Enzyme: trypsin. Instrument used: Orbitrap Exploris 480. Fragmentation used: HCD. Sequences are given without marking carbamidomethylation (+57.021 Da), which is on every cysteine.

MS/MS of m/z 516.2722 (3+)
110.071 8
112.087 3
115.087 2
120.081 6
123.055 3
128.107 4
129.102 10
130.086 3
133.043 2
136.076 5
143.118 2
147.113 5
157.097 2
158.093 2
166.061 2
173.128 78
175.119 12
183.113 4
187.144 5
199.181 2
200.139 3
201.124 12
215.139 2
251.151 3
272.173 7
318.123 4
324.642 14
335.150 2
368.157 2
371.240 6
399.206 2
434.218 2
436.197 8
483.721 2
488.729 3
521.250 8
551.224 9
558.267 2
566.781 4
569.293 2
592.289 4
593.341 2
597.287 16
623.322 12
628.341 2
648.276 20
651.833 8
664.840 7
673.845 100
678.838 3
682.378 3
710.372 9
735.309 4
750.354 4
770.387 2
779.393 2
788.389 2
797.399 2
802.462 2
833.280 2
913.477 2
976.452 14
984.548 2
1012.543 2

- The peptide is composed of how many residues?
  Residue count: 14.

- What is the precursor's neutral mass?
  The neutral mass is 1545.795 Da, from (m/z − 1.00728) × 3.

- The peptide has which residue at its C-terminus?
  Arginine, written R.

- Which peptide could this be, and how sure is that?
  SITLRPEGTASVCR (0.99)

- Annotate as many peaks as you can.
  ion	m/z
R-NH3 immonium	112.087
C(cam) immonium	133.043
y1-NH3	158.093
a2	173.128
y1	175.119
b2-H2O	183.113
IT-CO internal	187.144
b2	201.124
IT internal	215.139
y2-NH3	318.123
y2	335.150
TLR internal	371.240
y3	434.218
y9 2+	488.729
y4	521.250
y10-NH3 2+	558.267
y10 2+	566.781
y5	592.289
y11 2+	623.322
y12-H2O 2+	664.840
y12 2+	673.845
y7	750.354
y9	976.452